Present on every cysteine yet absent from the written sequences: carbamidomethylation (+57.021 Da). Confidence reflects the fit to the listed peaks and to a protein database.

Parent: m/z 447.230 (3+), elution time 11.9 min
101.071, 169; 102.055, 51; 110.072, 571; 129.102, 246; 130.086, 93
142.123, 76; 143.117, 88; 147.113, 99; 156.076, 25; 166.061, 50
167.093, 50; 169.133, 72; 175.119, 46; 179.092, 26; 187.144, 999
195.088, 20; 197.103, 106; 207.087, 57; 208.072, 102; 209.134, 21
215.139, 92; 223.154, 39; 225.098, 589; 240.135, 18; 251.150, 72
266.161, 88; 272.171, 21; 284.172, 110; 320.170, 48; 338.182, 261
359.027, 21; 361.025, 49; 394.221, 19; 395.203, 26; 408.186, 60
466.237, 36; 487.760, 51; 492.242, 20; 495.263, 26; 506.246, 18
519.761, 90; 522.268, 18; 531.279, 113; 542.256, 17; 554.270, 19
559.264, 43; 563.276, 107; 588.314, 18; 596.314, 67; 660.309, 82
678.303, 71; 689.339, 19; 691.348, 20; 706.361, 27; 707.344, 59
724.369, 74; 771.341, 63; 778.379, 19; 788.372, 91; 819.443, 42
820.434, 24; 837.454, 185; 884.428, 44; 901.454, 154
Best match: TLSHLQTM(+15.99)QHK
Reliability: 99%
Not ruled out: none in contention
Modified residues: oxidation on M8; Calculated monoisotopic mass: 1338.6714 Da; Share of listed intensity explained: 80%; Bonds covered: 8 of 10; Neutral mass: 1338.668 Da; Order taken from the database: T1-L2, M8-Q9
Fragment assignments:
187.144	a2+
225.098	int(SH)
110.072	imm(H)
338.182	int(LSH)
129.102	y1-H2O+
837.454	y7-CH4SO+
101.071	imm(Q)
901.454	y7+
531.279	y9-CH4SO++
284.172	y2+
563.276	y9++
197.103	int(SH-CO)
147.113	y1+
130.086	y1-NH3+
215.139	b2+
788.372	y6+
519.761	y8++
266.161	y2-H2O+
660.309	y5+
724.369	y6-CH4SO+
251.150	int(HL)
596.314	y5-CH4SO+
771.341	y6-NH3+
207.087	int(SH-H2O)
487.760	y8-CH4SO++
320.170	int(LSH-H2O)
884.428	y7-NH3+
559.264	y4+
223.154	int(HL-CO)
495.263	y4-CH4SO+
395.203	y3-NH3+
554.270	y9-H2O++
394.221	y3-H2O+

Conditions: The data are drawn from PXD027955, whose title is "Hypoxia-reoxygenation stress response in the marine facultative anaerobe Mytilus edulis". The sample analysed here came from Mytilus edulis. Recorded for this sample: material: digestive gland mitochondria; extract: phosphoprotein enrichment; treatment: normoxic control. Enzyme used for proteolysis: trypsin. Data were collected on Q Exactive.